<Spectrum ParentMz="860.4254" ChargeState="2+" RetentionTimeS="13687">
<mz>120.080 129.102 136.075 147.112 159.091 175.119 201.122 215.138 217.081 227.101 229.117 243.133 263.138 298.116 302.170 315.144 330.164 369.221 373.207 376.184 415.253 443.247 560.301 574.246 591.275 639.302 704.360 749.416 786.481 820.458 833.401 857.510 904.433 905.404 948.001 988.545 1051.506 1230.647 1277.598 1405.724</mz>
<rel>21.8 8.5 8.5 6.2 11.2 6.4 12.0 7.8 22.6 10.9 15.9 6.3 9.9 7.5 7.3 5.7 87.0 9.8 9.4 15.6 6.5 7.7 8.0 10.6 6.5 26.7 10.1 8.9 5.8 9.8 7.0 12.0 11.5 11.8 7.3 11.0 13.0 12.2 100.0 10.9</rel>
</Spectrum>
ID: TDLLPEFAELW(diox)PEK (0.90)
Precursor error: -2.4 ppm | Share of listed intensity explained: 73% | Bonds covered: 10 of 13 | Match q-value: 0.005
What each peak is: 1277.60 y(10) | 330.16 b(3) | 639.30 y(10)(2+) | 217.08 b(2) | 120.08 Imm-F | 229.12 int(DL) | 1051.51 y(8) | 201.12 int(DL-CO) | 904.43 y(7) | 159.09 Imm-W | 227.10 int(PE) | 574.25 y(4)-NH3 | 704.36 y(5) | 373.21 y(3) | 129.10 y(1)-H2O | 215.14 int(EL-CO) | 443.25 b(4) | 302.17 a(3) | 833.40 y(6) | 415.25 a(4) | 591.28 y(4) | 243.13 int(EL) | 147.11 y(1)

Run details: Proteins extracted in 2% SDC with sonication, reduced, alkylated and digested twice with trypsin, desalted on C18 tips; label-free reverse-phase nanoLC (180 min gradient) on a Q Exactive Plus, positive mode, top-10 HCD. Recorded for this sample: organism: Synechococcus; treatment: cyanophage infection. The protein sample was treated with trypsin for digestion. MS/MS fragmentation: HCD.